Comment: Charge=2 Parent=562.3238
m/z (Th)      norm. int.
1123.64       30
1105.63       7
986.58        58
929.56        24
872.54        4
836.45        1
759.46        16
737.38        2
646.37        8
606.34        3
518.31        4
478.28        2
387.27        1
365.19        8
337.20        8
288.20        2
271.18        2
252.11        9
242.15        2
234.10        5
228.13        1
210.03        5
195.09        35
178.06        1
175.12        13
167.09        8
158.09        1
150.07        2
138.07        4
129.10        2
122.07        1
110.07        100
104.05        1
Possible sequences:
  HGGILQMVLR (99%)
Mods: none
Theoretical neutral mass: 1122.6332 Da
Matched intensity: 94%
Cleavages seen: 9 of 9
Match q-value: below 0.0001
Source protein: Aconitate hydratase A (citB, P09339)
Protein positions: 894-903
Taxon: Bacillus subtilis
Observed mass: 1122.633 Da
Peak identities:
104.05  immonium M
110.07  immonium H
158.09  y1-NH3
167.09  a2
175.12  y1
195.09  b2
228.13  int GGI
234.10  b3-H2O
242.15  int LQ
252.11  b3
271.18  y2-NH3
288.20  y2
337.20  a4
365.19  b4
387.27  y3
478.28  b5
518.31  y4
606.34  b6
646.37  y5
737.38  b7
759.46  y6
836.45  b8
872.54  y7
929.56  y8
986.58  y9
1123.64  p

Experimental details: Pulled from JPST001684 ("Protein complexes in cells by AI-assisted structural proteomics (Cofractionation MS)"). Taxonomy: Bacillus subtilis subsp. subtilis str. 168. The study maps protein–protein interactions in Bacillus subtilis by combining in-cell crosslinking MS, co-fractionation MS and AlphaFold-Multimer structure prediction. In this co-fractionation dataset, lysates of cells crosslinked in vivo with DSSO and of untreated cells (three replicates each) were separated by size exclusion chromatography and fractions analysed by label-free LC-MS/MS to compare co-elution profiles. Digestion protease: trypsin. Run on Q Exactive.